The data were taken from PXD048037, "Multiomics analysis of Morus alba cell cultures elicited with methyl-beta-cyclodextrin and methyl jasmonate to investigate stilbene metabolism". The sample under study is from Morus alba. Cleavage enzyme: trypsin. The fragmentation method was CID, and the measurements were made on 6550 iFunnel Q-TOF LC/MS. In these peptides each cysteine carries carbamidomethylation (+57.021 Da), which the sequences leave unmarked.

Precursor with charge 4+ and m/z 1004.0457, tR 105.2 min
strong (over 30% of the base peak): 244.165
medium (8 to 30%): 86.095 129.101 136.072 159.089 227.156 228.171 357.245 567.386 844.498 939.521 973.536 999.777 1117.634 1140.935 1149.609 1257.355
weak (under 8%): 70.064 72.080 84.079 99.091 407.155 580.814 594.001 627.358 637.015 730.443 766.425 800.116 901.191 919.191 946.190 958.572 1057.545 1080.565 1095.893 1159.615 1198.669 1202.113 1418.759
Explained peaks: y2 at 244.17, y3 at 357.25, y5 at 567.39, y6 at 730.44, y7 at 844.50, y8 at 973.54, y9 at 1159.62, b2 at 228.17, b17(2+) at 939.52, b21(2+) at 1198.67, b29(3+) at 1149.61, b32(3+) at 1257.36, y1-H2O at 129.10, y4-NH3(2+) at 227.16, b25-H2O(2+) at 1418.76, precursor-NH3(4+) at 999.78, ENY internal at 407.16, immonium P at 70.06, immonium V at 72.08, immonium L/I at 86.10, immonium W at 159.09
Proposed sequence: KVPVLVHHDKPLAESQVILEYIDETWENYPILPK - 90%
Modifications: none; Chemical formula: C188H290N44O53; Monoisotopic mass: 4012.1350 Da; Share of listed intensity explained: 69%; Bonds covered: 10 of 33; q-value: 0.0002; Measured neutral mass: 4012.154 Da; Residues the ladder does not order: K1-V2, P3-V17, I18-Y21, I22-T25, P30-I31, P33-K34